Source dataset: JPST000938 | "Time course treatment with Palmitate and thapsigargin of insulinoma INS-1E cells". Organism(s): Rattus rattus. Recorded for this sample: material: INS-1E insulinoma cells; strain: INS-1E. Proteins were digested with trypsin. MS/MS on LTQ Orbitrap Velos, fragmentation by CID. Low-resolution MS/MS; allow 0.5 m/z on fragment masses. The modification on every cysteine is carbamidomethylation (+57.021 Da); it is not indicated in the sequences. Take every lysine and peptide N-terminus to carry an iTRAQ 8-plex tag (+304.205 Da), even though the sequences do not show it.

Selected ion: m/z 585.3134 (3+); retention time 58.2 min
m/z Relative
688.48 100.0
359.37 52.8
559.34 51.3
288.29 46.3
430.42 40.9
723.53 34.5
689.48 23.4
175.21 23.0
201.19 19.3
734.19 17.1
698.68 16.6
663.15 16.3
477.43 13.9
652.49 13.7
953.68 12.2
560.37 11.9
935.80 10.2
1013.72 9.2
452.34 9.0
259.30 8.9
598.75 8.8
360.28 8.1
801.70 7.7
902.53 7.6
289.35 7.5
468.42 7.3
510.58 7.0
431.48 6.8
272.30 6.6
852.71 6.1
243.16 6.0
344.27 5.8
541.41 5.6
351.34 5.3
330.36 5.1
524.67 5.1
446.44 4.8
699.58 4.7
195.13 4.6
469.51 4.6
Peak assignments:
175.21: y1 +R
288.29: y2 +L
359.37: y3 +A
430.42: y4 +A
559.34: y5 +E
688.48: y6 +E
801.70: y7 +L
902.53: y8 +T
652.49: b3 +FEA
723.53: b4 +A
852.71: b5 +E
953.68: b6 +T
477.43: b6++
598.75: b8++ +LE
663.15: b9++ +E
698.68: b10++ +A
734.19: b11++ +A
541.41: y5-H2O
468.42: b6-H2O++
360.28: y3 13C
431.48: y4 13C
560.37: y5 13C
689.48: y6 13C
Peptide: FEAAETLEEAALR 99%
Mods: only the fixed ones; Chemical formula: C70[13C]7H124N19[15N]O26; Bond coverage: 10 of 12; Observed mass: 1752.918 Da